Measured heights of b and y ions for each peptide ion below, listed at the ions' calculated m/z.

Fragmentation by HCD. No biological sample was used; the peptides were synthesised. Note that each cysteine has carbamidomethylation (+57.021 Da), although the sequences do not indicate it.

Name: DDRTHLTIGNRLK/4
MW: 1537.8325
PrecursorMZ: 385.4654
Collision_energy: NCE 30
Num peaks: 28
147.113 22 y1
231.061 3 b2
260.197 4 y2
265.674 1 y4^2
294.185 9 y5^2
305.531 3 y8^3
313.138 56 b5^2
350.727 38 y6^2
369.680 24 b6^2
384.900 7 y10^3
387.162 7 b3
401.251 57 y7^2
416.298 4 y3
420.204 32 b7^2
427.222 55 b11^3
436.933 4 y11^3
457.793 31 y8^2
464.916 13 b12^3
475.276 3 y12^3
476.746 3 b8^2
488.210 12 b4
505.257 4 b9^2
530.341 9 y4
587.362 100 y5
625.269 73 b5
700.446 22 y6
738.353 4 b6
801.494 10 y7

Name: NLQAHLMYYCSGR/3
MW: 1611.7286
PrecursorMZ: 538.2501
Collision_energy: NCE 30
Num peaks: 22
175.119 26 y1
228.134 25 b2
232.140 4 y2
319.172 37 y3
321.637 18 y5^2
356.193 4 b3
403.169 6 y6^2
404.710 3 b7^2
479.203 100 y4
564.289 16 b5
593.760 51 y9^2
629.279 22 y10^2
642.266 93 y5
677.373 28 b6
693.308 41 y11^2
749.850 17 y12^2
805.330 92 y6
808.413 26 b7
936.370 87 y7
971.477 16 b8
1049.454 58 y8
1186.513 13 y9

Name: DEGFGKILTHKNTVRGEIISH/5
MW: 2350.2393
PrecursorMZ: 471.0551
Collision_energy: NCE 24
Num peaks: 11
156.077 91 y1
243.109 10 y2
245.077 72 b2
302.098 6 b3
418.570 22 y11^3
464.257 100 y12^3
497.939 38 y13^3
535.634 55 y14^3
563.304 24 y10^2
573.328 43 y15^3
635.034 31 y17^3

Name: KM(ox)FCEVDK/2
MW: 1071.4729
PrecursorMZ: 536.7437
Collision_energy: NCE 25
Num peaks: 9
147.113 53 y1
262.140 30 y2
276.138 11 b2
361.208 13 y3
712.279 14 b5
797.350 58 y6
811.348 24 b6
926.375 46 b7
944.385 100 y7

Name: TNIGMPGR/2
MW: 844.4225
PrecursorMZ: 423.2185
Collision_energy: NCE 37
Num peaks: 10
175.119 32 y1
216.098 71 b2
230.620 1 y4^2
232.140 3 y2
329.193 56 y3
386.203 1 b4
460.234 17 y4
517.255 100 y5
630.339 40 y6
744.382 4 y7

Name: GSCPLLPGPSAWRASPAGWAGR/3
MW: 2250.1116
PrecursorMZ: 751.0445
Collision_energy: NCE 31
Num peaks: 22
145.061 1 b2
175.119 2 y1
232.140 1 y2
245.132 1 y4^2
305.091 3 b3
402.144 1 b4
515.228 3 b5
607.812 1 y11^2
628.312 3 b6
643.331 1 y12^2
686.847 1 y13^2
714.368 1 y7
735.373 1 y14^2
763.884 4 y15^2
769.383 1 b15^2
801.400 1 y8
812.411 100 y16^2
868.953 10 y17^2
872.437 1 y9
925.495 3 y18^2
974.021 30 y19^2
1054.036 1 y20^2

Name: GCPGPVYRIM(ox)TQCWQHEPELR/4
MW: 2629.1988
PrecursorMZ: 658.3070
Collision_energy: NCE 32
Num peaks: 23
175.119 26 y1
218.059 53 b2
288.203 51 y2
390.704 16 y6^2
514.298 56 y4
547.773 6 y8^2
633.970 6 y14^3
643.341 25 y5
688.324 10 y15^3
691.817 3 y10^2
721.347 8 y16^3
742.341 4 y11^2
753.698 38 y17^3
772.705 52 y18^3
780.400 39 y6
805.056 100 y19^3
908.458 18 y7
950.451 11 y14^2
1031.983 5 y15^2
1094.538 5 y8
1130.043 6 y17^2
1158.554 10 y18^2
1254.568 6 y9

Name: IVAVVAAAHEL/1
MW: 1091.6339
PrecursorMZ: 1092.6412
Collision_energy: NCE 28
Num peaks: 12
383.265 24 b4
398.203 69 y3
469.241 36 y4
540.278 44 y5
553.371 22 b6
611.315 49 y6
624.408 34 b7
695.445 45 b8
710.383 17 y7
832.504 75 b9
880.489 18 y9
961.547 100 b10

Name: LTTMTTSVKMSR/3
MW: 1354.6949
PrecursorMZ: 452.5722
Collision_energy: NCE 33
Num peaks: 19
175.119 17 y1
215.139 23 b2
261.147 3 y4^2
262.151 8 y2
310.681 3 y5^2
354.197 12 y6^2
393.191 35 y3
404.721 23 y7^2
455.245 57 y8^2
520.765 40 y9^2
521.286 59 y4
571.289 41 y10^2
591.299 5 b11^2
620.355 27 y5
621.813 21 y11^2
707.387 59 y6
808.435 65 y7
909.482 100 y8
1040.523 22 y9

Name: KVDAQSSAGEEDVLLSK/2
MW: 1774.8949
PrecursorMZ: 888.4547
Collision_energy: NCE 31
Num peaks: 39
147.113 26 y1
228.171 17 b2
234.145 100 y2
343.198 29 b3
347.229 71 y3
414.235 16 b4
460.313 50 y4
487.233 7 b10^2
542.293 22 b5
551.754 8 b11^2
559.381 44 y5
609.268 53 b12^2
629.325 19 b6
658.802 30 b13^2
674.408 14 y6
715.344 11 b14^2
716.357 17 b7
717.360 2 y14^2
771.886 3 b15^2
787.394 25 b8
803.451 13 y7
815.402 2 b16^2
824.407 2 y16^2
844.416 10 b9
932.494 7 y8
973.458 18 b10
989.515 42 y9
1060.552 29 y10
1102.501 10 b11
1147.584 39 y11
1217.528 69 b12
1234.616 68 y12
1316.596 48 b13
1362.675 13 y13
1429.681 39 b14
1433.712 19 y14
1542.765 16 b15
1548.739 22 y15
1647.807 7 y16

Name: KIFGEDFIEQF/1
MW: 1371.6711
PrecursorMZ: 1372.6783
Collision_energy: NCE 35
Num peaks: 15
166.086 7 y1
242.186 11 b2
294.145 13 y2
389.255 25 b3
423.187 6 y3
446.276 9 b4
536.271 3 y4
575.319 59 b5
683.340 2 y5
690.346 100 b6
837.414 86 b7
950.498 74 b8
1079.541 45 b9
1131.499 3 y9
1207.599 21 b10

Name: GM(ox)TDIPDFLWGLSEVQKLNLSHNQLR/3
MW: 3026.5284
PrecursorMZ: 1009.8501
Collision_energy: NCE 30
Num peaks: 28
175.119 7 y1
205.064 21 b2
288.203 2 y2
306.112 8 b3
421.139 26 b4
530.305 3 y4
534.223 15 b5
611.854 1 y10^2
667.363 6 y5
754.395 12 y6
833.455 5 y14^2
867.480 6 y7
889.997 3 y15^2
918.508 18 y16^2
981.522 10 y8
1011.548 19 y17^2
1068.090 7 y18^2
1094.607 10 y9
1141.624 13 y19^2
1199.137 5 y20^2
1222.702 6 y10
1247.664 100 y21^2
1304.206 6 y22^2
1350.760 6 y11
1361.719 4 y23^2
1412.243 4 y24^2
1449.828 3 y12
1836.009 2 y16

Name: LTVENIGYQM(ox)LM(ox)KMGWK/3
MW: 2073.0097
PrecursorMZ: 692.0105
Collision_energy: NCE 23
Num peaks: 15
147.113 2 y1
215.139 37 b2
443.250 5 b4
528.756 1 y8^2
557.293 3 b5
592.785 1 y9^2
670.377 3 b6
674.317 3 y10^2
702.827 34 y11^2
727.398 1 b7
759.369 10 y12^2
816.391 27 y13^2
880.912 47 y14^2
930.446 100 y15^2
980.970 30 y16^2